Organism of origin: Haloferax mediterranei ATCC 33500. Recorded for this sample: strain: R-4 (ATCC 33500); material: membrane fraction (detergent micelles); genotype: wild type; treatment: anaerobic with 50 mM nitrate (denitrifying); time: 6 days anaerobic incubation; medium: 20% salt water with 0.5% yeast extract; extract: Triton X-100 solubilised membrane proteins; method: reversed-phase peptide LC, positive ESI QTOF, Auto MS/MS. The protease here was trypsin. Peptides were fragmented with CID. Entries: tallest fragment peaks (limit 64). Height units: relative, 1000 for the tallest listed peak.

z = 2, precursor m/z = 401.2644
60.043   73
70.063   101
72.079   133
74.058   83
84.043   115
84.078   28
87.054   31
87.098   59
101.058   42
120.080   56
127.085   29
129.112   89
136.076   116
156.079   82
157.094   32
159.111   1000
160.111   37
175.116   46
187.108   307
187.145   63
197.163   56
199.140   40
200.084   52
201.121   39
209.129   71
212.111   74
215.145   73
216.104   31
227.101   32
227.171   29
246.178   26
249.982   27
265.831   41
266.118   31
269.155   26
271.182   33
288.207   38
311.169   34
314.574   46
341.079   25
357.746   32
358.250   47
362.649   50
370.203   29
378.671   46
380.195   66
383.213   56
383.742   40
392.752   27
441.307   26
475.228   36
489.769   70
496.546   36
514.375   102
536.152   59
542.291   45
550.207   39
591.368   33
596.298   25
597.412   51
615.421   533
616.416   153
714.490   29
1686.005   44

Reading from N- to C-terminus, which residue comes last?
That is arginine (R).

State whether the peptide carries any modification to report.
No, none to report.

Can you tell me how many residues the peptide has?
The peptide is 7 residues long.

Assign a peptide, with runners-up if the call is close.
SVTLILR - 0.95

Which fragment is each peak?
{"72.079": "imm. V", "159.111": "a2", "175.116": "y1", "187.108": "b2", "271.182": "y2-NH3", "288.207": "y2", "357.746": "y6 2+", "392.752": "precursor-NH3 2+", "441.307": "int(TLIL)", "514.375": "y4", "597.412": "y5-H2O", "615.421": "y5", "714.490": "y6"}